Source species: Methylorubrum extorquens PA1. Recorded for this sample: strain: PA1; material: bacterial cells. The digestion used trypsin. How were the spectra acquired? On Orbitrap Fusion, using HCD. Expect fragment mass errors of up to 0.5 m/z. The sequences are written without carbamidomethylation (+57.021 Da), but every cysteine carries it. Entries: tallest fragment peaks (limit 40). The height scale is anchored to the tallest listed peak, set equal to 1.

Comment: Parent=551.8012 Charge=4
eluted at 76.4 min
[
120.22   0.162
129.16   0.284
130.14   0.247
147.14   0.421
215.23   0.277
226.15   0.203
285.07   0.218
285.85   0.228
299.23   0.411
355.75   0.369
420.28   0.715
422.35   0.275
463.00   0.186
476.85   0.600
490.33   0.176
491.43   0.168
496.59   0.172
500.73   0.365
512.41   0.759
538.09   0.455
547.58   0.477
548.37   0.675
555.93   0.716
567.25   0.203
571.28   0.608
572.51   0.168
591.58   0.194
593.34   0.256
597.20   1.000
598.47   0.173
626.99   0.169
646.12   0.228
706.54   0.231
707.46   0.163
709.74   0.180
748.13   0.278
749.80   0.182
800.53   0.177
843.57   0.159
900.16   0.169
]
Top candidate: DRMGHIELAAPVAHIWFLK
Posterior probability: 99%
Chemical formula: C103H158N28O24S; Error: +1.5 ppm; Explained intensity: 60%; Protein: DNA-directed RNA polymerase subunit beta' (rpoC, A9W8N9); Protein positions: 101-119; Protein's organism: Methylorubrum extorquens; Observed mass: 2203.176 Da; Order not fixed by the main ion series: D1-H5, P11-V12, W16-L18
What each peak is: 120.22 imm. F | 129.16 y1-H2O | 147.14 y1 | 299.23 b5^2 | 355.75 b6^2 | 420.28 b7^2 | 422.35 y6^2 | 476.85 b8^2 | 512.41 b9^2 | 538.09 b15^3 | 555.93 y9^2 | 591.58 y10^2 | 593.34 y4 | 597.20 b5 | 626.99 y11^2 | 646.12 b12^2 | 706.54 y5 | 748.13 y13^2 | 749.80 b14^2 | 843.57 y6